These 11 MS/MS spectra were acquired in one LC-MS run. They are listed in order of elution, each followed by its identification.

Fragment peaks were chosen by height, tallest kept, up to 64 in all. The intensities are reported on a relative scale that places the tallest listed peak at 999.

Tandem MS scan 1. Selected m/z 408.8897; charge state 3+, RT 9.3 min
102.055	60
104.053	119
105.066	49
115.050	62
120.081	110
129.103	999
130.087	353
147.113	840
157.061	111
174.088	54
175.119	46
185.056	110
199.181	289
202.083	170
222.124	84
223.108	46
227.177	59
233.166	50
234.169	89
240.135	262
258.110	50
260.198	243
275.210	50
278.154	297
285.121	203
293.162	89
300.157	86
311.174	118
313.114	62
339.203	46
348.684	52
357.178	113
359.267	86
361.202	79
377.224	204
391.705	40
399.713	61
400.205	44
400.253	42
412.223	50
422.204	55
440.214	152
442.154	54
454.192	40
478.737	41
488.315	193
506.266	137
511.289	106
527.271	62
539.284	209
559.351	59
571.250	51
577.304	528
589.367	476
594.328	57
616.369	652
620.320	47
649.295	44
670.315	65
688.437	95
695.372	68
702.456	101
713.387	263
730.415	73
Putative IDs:
- SKELFEESKK | probable
Mods: none
Elemental formula: C54H89N13O19
Theoretical neutral mass: 1223.6398 Da
Matched intensity: 26%
Residues whose order the peaks leave open: S1-F5, E6-S8
Peak assignments:
m/z 102.055: E immonium
m/z 120.081: F immonium
m/z 129.103: y1-H2O
m/z 130.087: y1-NH3
m/z 147.113: y1
m/z 275.210: y2
m/z 620.320: y5

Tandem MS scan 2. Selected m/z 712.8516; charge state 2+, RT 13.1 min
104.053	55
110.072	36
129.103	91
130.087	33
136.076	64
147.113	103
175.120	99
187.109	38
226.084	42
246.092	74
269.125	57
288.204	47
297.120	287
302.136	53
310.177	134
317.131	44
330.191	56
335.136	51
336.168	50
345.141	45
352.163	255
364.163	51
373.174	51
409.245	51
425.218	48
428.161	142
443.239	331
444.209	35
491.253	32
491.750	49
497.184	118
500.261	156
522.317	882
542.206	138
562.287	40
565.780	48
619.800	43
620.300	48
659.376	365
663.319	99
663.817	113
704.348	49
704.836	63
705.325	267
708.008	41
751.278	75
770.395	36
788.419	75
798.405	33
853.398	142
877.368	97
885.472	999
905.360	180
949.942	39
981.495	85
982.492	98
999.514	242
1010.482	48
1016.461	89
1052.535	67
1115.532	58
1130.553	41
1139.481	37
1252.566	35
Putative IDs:
- VSDAAKAEEDVYK | secure
Mods: none
Elemental formula: C61H97N15O24
Theoretical neutral mass: 1423.6831 Da
Matched intensity: 22%
Residues whose order the peaks leave open: A7-D10
Peak assignments:
m/z 129.103: y1-H2O
m/z 130.087: y1-NH3
m/z 136.076: Y immonium
m/z 147.113: y1
m/z 187.109: b2
m/z 302.136: b3
m/z 310.177: y2
m/z 373.174: b4
m/z 409.245: y3
m/z 444.209: b5
m/z 491.253: y8++
m/z 562.287: y10++
m/z 619.800: y11++
m/z 620.300: y11++ isotope
m/z 663.319: y12++
m/z 663.817: y12++ isotope
m/z 704.348: precursor-NH3++
m/z 853.398: y7
m/z 981.495: y8
m/z 982.492: y8 isotope
m/z 1016.461: b10
m/z 1052.535: y9
m/z 1115.532: b11

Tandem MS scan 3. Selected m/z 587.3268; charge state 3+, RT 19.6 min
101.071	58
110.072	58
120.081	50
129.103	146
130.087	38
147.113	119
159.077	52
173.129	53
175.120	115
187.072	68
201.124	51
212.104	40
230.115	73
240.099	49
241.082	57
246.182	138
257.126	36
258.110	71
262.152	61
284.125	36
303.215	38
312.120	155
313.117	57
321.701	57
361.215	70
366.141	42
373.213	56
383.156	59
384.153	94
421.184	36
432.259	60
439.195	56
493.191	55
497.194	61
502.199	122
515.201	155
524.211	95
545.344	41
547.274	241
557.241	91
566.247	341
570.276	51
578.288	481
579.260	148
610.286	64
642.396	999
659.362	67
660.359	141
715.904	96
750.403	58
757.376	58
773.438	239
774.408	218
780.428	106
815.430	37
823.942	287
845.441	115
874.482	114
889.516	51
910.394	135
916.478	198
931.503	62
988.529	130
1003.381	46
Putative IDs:
- ISELNSNIKELSEKR | probable
Mods: none
Elemental formula: C74H130N22O27
Theoretical neutral mass: 1758.9476 Da
Matched intensity: 13%
Residues whose order the peaks leave open: N5-I8, K9-S12
Peak assignments:
m/z 173.129: a2
m/z 175.120: y1
m/z 201.124: b2
m/z 303.215: y2
m/z 432.259: y3
m/z 659.362: y11++
m/z 715.904: y12++
m/z 780.428: y13++
m/z 815.430: y14-NH3++
m/z 823.942: y14++
m/z 889.516: y7
Likely interfering peptide: ADGGTMPLAVSR, charge 2, m/z 587.80; its peaks: b2 187.072, y2 262.152, y5 545.344, y6 642.396, y7 773.438, y8 874.482, y9 931.503, y10 988.529

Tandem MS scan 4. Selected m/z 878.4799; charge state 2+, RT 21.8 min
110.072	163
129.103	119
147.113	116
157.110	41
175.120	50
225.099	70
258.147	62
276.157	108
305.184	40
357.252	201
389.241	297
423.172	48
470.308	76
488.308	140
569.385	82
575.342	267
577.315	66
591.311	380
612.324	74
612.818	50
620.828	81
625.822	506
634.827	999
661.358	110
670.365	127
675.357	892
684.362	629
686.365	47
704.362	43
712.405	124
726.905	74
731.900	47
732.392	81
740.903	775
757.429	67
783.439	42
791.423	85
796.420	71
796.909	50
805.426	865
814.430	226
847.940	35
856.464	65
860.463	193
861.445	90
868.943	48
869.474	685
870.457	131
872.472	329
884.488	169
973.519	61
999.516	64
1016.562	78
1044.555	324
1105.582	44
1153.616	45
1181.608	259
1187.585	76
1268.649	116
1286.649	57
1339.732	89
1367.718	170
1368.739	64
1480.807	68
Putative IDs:
- RTVIVGMDTAHSVLEK | secure
Mods: none
Elemental formula: C75H130N22O24S
Theoretical neutral mass: 1754.9349 Da
Matched intensity: 82%
Residues whose order the peaks leave open: R1-I4, G6-M7
Peak assignments:
m/z 110.072: H immonium
m/z 129.103: y1-H2O
m/z 147.113: y1
m/z 225.099: internal HS
m/z 258.147: y2-H2O
m/z 276.157: y2
m/z 389.241: y3
m/z 470.308: b4
m/z 488.308: y4
m/z 569.385: b5
m/z 575.342: y5
m/z 591.311: b11++
m/z 625.822: b12-H2O++
m/z 634.827: b12++
m/z 675.357: b13-H2O++
m/z 684.362: b13++
m/z 712.405: y6
m/z 731.900: b14-H2O++
m/z 732.392: b14-NH3++
m/z 740.903: b14++
m/z 783.439: y7
m/z 791.423: y15-H2O++
m/z 796.420: b15-H2O++
m/z 796.909: b15-NH3++
m/z 805.426: b15++
m/z 869.474: precursor-H2O++
m/z 872.472: b8
m/z 884.488: y8
m/z 973.519: b9
m/z 999.516: y9
m/z 1016.562: a10
m/z 1044.555: b10
m/z 1153.616: a11
m/z 1181.608: b11
m/z 1187.585: y11
m/z 1268.649: b12
m/z 1286.649: y12
m/z 1367.718: b13
m/z 1480.807: b14

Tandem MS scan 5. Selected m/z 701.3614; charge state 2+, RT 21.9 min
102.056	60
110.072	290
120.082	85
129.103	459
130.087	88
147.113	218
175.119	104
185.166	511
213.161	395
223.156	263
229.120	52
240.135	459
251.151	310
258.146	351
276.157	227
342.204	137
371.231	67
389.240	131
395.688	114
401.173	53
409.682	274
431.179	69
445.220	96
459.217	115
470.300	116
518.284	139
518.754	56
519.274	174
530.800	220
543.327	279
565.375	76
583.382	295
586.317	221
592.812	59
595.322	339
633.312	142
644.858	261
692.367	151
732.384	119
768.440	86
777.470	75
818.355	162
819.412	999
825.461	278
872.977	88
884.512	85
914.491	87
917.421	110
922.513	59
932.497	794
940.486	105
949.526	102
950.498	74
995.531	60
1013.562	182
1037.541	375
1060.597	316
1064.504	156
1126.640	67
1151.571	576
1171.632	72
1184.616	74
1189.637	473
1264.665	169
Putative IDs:
- HLSDGDIVLYNR | secure
Mods: none
Elemental formula: C61H96N18O20
Theoretical neutral mass: 1400.7048 Da
Matched intensity: 31%
Residues whose order the peaks leave open: S3-D4, G5-D6, I7-L9, Y10-N11
Peak assignments:
m/z 110.072: H immonium
m/z 175.119: y1
m/z 223.156: a2
m/z 251.151: b2
m/z 389.240: y6++
m/z 692.367: precursor-H2O++
m/z 777.470: y6
m/z 819.412: b8-H2O
m/z 932.497: b9-H2O
m/z 949.526: y8
m/z 950.498: b9
m/z 1151.571: y10
m/z 1264.665: y11
Likely interfering peptide: LVEKISVDEIEK, charge 2, m/z 701.40; its peaks: y1 147.113, b2 213.161, y2 276.157, b3 342.204, b4 470.300, y4 518.284, b5 583.382, y5 633.312, y6 732.384, b8 884.512, b9 1013.562, y9 1060.597, b10 1126.640, y10 1189.637

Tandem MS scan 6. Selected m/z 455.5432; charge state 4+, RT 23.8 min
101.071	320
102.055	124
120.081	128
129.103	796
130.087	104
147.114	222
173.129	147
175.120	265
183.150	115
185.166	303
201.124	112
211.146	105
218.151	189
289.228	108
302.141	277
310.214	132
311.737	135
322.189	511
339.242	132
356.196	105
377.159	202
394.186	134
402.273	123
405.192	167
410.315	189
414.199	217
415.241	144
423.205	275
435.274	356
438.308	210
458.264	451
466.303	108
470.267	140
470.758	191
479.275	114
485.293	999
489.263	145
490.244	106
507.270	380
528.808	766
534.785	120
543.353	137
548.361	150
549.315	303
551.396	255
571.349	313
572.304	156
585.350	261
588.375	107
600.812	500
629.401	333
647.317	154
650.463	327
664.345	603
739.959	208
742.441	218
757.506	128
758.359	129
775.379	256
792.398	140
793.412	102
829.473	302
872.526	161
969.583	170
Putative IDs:
- LVKPLVLSPDKGAVALAK | secure
Mods: none
Elemental formula: C85H151N21O22
Theoretical neutral mass: 1818.1343 Da
Matched intensity: 41%
Residues whose order the peaks leave open: L1-K3, G12-V14, A15-L16
Peak assignments:
m/z 129.103: y1-H2O
m/z 130.087: y1-NH3
m/z 147.114: y1
m/z 185.166: a2
m/z 201.124: y2-NH3
m/z 211.146: b4-NH3++
m/z 218.151: y2
m/z 310.214: internal PLV
m/z 339.242: internal KPL
m/z 402.273: y4
m/z 410.315: a4
m/z 438.308: b4
m/z 485.293: y10++
m/z 528.808: y11++
m/z 551.396: b5
m/z 585.350: y12++
m/z 629.401: y7
m/z 650.463: b6
m/z 739.959: y15++
m/z 757.506: y8
m/z 872.526: y9
m/z 969.583: y10
Likely interfering peptide: QHGALLGGEQSGHLIFR, charge 4, m/z 455.75; its peaks: y1 175.120, y2 322.189, b4 394.186, y3 435.274, b5 507.270, y4 548.361, y6 742.441, y7 829.473

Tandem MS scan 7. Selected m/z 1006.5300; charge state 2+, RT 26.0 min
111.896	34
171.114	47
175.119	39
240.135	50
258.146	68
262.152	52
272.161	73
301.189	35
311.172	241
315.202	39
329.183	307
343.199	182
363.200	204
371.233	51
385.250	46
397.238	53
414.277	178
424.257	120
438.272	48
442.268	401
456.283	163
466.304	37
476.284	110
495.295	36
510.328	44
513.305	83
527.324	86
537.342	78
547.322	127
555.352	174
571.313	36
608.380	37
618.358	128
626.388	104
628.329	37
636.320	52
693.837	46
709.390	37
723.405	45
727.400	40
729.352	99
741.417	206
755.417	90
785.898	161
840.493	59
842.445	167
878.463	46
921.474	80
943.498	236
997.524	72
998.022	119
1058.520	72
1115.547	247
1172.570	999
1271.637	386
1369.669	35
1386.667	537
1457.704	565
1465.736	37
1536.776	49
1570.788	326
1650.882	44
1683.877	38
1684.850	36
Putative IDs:
- VASAILADVGGDTSHAAITSR | secure
Mods: none
Elemental formula: C84H142N26O31
Theoretical neutral mass: 2011.0334 Da
Matched intensity: 86%
Residues whose order the peaks leave open: V1-A2
Peak assignments:
m/z 171.114: b2
m/z 175.119: y1
m/z 240.135: b3-H2O
m/z 258.146: b3
m/z 262.152: y2
m/z 272.161: internal SAI
m/z 301.189: a4
m/z 311.172: b4-H2O
m/z 329.183: b4
m/z 343.199: internal ASAI
m/z 363.200: y3
m/z 424.257: b5-H2O
m/z 442.268: b5
m/z 476.284: y4
m/z 537.342: b6-H2O
m/z 547.322: y5
m/z 555.352: b6
m/z 608.380: b7-H2O
m/z 618.358: y6
m/z 626.388: b7
m/z 636.320: y13++
m/z 693.837: y14++
m/z 723.405: b8-H2O
m/z 729.352: y15++
m/z 741.417: b8
m/z 755.417: y7
m/z 785.898: y16++
m/z 840.493: b9
m/z 842.445: y8
m/z 921.474: y19++
m/z 943.498: y9
m/z 997.524: precursor-H2O++
m/z 998.022: precursor-NH3++
m/z 1058.520: y10
m/z 1115.547: y11
m/z 1172.570: y12
m/z 1271.637: y13
m/z 1386.667: y14
m/z 1457.704: y15
m/z 1465.736: b16
m/z 1536.776: b17
m/z 1570.788: y16
m/z 1683.877: y17

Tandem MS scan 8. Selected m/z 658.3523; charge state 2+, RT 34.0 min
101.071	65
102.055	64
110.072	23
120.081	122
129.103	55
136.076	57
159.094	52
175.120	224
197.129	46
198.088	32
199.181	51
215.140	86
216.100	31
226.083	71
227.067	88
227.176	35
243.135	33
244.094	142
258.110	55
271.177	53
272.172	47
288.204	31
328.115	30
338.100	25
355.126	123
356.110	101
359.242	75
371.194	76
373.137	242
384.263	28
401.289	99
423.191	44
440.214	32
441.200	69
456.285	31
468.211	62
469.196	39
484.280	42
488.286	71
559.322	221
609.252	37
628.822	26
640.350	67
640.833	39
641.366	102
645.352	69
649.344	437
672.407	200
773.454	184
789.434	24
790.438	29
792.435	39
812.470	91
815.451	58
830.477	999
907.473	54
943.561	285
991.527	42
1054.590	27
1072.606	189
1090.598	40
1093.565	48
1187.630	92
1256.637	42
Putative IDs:
- QDEIGTLAEALR | secure
Mods: none
Elemental formula: C55H94N16O21
Theoretical neutral mass: 1314.6779 Da
Matched intensity: 71%
Residues whose order the peaks leave open: none
Peak assignments:
m/z 101.071: a1
m/z 102.055: E immonium
m/z 175.120: y1
m/z 197.129: internal TL-H2O
m/z 215.140: internal TL
m/z 216.100: a2
m/z 226.083: b2-H2O
m/z 227.067: b2-NH3
m/z 244.094: b2
m/z 271.177: y2-NH3
m/z 288.204: y2
m/z 355.126: b3-H2O
m/z 356.110: b3-NH3
m/z 359.242: y3
m/z 373.137: b3
m/z 468.211: b4-H2O
m/z 469.196: b4-NH3
m/z 488.286: y4
m/z 559.322: y5
m/z 649.344: precursor-H2O++
m/z 672.407: y6
m/z 773.454: y7
m/z 812.470: y8-H2O
m/z 830.477: y8
m/z 943.561: y9
m/z 1054.590: y10-H2O
m/z 1072.606: y10
m/z 1187.630: y11
Likely interfering peptide: EIFNNVYSVDFGDGLKR, charge 3, m/z 658.33; its peaks: b2 243.135, y7 792.435, y8 907.473, y10 1093.565, y11 1256.637

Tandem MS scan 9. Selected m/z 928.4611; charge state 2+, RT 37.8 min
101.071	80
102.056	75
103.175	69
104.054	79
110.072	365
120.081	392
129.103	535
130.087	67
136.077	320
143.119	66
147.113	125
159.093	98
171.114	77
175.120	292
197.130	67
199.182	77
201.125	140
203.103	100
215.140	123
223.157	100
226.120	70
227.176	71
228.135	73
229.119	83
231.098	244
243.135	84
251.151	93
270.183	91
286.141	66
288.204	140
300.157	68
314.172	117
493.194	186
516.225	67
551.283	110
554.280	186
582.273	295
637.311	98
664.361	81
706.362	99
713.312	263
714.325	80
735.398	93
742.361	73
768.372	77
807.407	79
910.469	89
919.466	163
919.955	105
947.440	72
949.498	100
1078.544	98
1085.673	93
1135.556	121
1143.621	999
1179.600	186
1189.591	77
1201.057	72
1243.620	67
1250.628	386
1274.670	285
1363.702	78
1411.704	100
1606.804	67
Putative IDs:
- TEFDIATEDVALEQFK | secure
Mods: none
Elemental formula: C83H126N18O30
Theoretical neutral mass: 1854.8887 Da
Matched intensity: 34%
Residues whose order the peaks leave open: T1-E2, F3-D4, D9-V10, E13-F15
Peak assignments:
m/z 101.071: Q immonium
m/z 102.056: E immonium
m/z 120.081: F immonium
m/z 129.103: y1-H2O
m/z 130.087: y1-NH3
m/z 147.113: y1
m/z 203.103: a2
m/z 231.098: b2
m/z 286.141: internal DVA
m/z 300.157: internal DIA
m/z 314.172: internal ALE
m/z 493.194: b4
m/z 551.283: y4
m/z 664.361: y5
m/z 735.398: y6
m/z 949.498: y8
m/z 1078.544: y9
m/z 1179.600: y10
m/z 1250.628: y11
m/z 1363.702: y12

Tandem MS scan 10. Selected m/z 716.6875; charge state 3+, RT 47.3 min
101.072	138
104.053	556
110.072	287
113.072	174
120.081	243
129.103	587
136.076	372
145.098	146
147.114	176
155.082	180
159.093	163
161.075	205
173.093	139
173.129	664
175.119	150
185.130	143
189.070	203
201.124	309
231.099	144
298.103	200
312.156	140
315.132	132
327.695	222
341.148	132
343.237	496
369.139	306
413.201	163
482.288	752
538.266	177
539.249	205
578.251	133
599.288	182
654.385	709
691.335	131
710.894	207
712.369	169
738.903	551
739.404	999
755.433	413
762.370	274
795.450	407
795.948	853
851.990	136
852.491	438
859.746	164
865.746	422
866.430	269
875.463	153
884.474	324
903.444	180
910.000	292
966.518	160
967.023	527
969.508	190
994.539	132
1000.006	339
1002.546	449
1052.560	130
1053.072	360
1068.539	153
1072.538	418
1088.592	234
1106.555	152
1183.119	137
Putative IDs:
- SITEWLQSMGMETPVDPVK | probable
Mods: none
Elemental formula: C94H150N22O31S2
Theoretical neutral mass: 2147.0279 Da
Matched intensity: 31%
Residues whose order the peaks leave open: S1-I2, T3-M9, G10-M11, P14-D16, P17-V18
Peak assignments:
m/z 101.072: Q immonium
m/z 104.053: M immonium
m/z 129.103: y1-H2O
m/z 147.114: y1
m/z 159.093: W immonium
m/z 173.129: a2
m/z 201.124: b2
m/z 312.156: internal PVD
m/z 327.695: y6++
m/z 343.237: y3
m/z 413.201: b4-H2O
m/z 599.288: b5-H2O
m/z 654.385: y6
m/z 712.369: b6-H2O
m/z 755.433: y7
m/z 884.474: y8
m/z 1072.538: y10
Likely interfering peptide: YGDEILALLGTADDHPVLHEMWHMSDLFTKK, charge 5, m/z 717.36; its peaks: b5 578.251, b6 691.335, b7 762.370, y8 969.508

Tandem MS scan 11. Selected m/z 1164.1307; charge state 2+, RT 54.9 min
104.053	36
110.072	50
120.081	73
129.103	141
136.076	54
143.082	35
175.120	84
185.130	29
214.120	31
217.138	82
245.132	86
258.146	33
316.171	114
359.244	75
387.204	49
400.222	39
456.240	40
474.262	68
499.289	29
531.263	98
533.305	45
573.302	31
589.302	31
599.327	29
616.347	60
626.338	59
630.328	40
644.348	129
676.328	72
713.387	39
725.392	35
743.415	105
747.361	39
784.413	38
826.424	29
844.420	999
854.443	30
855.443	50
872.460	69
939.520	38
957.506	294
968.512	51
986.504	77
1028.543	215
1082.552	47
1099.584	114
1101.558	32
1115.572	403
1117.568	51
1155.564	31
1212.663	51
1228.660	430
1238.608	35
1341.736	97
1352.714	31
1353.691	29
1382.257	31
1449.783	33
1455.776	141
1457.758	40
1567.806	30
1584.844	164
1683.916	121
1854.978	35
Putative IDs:
- MLAASGLVENILSALPASDDIAR | secure
Mods: none
Elemental formula: C100H171N27O34S
Theoretical neutral mass: 2326.2202 Da
Matched intensity: 80%
Residues whose order the peaks leave open: M1-L2, S5-G6, I21-A22
Peak assignments:
m/z 104.053: M immonium
m/z 143.082: internal AA
m/z 175.120: y1
m/z 185.130: internal LA
m/z 217.138: a2
m/z 245.132: b2
m/z 258.146: internal SGL
m/z 316.171: b3
m/z 359.244: y3
m/z 387.204: b4
m/z 474.262: y4
m/z 531.263: b6
m/z 589.302: y5
m/z 616.347: a7
m/z 626.338: b7-H2O
m/z 644.348: b7
m/z 676.328: y6
m/z 743.415: b8
m/z 747.361: y7
m/z 784.413: y15-NH3++
m/z 826.424: y8-H2O
m/z 844.420: y8
m/z 854.443: b9-H2O
m/z 872.460: b9
m/z 957.506: y9
m/z 986.504: b10
m/z 1028.543: y10
m/z 1082.552: b11-NH3
m/z 1099.584: b11
m/z 1115.572: y11
m/z 1212.663: b12
m/z 1228.660: y12
m/z 1341.736: y13
m/z 1352.714: b14-H2O
m/z 1455.776: y14
m/z 1567.806: y15-NH3
m/z 1584.844: y15
m/z 1683.916: y16

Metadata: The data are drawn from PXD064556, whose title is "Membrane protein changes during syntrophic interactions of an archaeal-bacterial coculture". The study covers Nitratidesulfovibrio vulgaris str. Hildenborough and Methanococcus maripaludis S2. Proteolytic enzyme: trypsin. MS instrument: Orbitrap Exploris 480 | fragmentation: HCD.